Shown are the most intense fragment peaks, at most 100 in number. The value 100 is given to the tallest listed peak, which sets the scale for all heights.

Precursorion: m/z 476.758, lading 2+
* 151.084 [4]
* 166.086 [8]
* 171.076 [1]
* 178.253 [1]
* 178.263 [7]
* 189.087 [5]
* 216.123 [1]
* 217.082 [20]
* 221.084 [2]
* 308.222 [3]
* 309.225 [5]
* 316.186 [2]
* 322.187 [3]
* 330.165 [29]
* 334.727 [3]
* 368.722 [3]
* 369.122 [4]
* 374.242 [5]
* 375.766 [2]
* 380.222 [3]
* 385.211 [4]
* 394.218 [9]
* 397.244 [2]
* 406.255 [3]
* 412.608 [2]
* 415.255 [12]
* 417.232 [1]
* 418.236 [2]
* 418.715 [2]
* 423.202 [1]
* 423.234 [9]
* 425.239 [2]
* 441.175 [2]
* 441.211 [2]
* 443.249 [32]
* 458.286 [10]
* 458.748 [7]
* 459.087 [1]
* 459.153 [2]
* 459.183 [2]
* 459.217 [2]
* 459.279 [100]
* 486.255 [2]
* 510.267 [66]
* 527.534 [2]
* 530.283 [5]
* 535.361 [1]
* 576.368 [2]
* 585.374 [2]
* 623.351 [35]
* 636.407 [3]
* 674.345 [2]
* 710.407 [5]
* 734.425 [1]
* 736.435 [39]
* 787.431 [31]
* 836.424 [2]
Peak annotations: 166.086 y1 +F, 322.187 y2 +R, 423.234 y3 +T, 510.267 y4 +S, 623.351 y5 +I, 736.435 y6 +L, 368.722 y6++, 217.082 b2 +SE, 330.165 b3 +L, 443.249 b4 +I, 530.283 b5 +S, 787.431 b7 +TR, 394.218 b7++, 425.239 b4-H2O, 385.211 b7-H2O++, 189.087 a2, 415.255 a4
Ranking: {"SELISTRF": "almost certain, 99%"}
Modifications: none
Calculated mass: 951.5025 Da
Intensity explained: 61%
Bonds covered: 6 of 7

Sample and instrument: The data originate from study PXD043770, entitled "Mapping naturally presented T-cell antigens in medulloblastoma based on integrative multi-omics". Biological source: Homo sapiens. The peptides were analyzed without enzymatic digestion. Peptides were fragmented with CID and the spectra were recorded on Orbitrap Fusion Lumos.